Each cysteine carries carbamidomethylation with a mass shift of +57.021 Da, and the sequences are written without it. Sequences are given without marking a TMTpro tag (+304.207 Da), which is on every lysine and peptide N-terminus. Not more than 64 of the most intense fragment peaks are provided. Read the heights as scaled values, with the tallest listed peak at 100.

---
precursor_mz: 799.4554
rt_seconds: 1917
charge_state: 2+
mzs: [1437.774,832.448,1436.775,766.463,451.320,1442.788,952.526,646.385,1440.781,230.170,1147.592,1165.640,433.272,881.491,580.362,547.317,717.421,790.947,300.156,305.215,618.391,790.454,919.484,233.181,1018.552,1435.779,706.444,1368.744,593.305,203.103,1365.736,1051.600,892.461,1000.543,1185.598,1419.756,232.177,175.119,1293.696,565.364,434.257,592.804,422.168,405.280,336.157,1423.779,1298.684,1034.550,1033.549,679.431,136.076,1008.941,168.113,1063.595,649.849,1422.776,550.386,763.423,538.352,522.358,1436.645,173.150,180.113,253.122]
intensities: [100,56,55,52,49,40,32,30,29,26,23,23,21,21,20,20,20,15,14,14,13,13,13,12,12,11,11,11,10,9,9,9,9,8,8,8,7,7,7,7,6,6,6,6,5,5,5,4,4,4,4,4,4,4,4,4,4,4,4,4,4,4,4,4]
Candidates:
#1 QNVADSVEK - 99%
Formula: C56[13C]14H118N14[15N]4O23
Error: -0.4 ppm
Matched intensity: 49%
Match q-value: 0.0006
Protein match: Phosphatidylinositol 3,4,5-trisphosphate-dependent Rac exchanger 1 protein (Prex1, Q69ZK0)
Position in protein: 76-84
Neutral mass: 1596.896 Da
Residues whose order the peaks leave open: none
Assigned peaks:
cleaved tag 305.215
a1 405.280
b1 433.272
y1 451.320
b2 547.317
y2 580.362
a3 618.391
b3 646.385
y3 679.431
b4 717.421
y4 766.463
precursor-18^2+ 790.454
precursor-17^2+ 790.947
b5 832.448
y5 881.491
b6 919.484
y6 952.526
b7-18 1000.543
b7 1018.552
y7 1051.600
b8 1147.592
y8 1165.640

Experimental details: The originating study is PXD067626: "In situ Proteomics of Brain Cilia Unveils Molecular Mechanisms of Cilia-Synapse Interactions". Organism: Mus musculus. Experimental condition: extract: streptavidin-enriched biotinylated proteins; fraction: fraction 3. Protease: trypsin. Fragment ions were generated by HCD.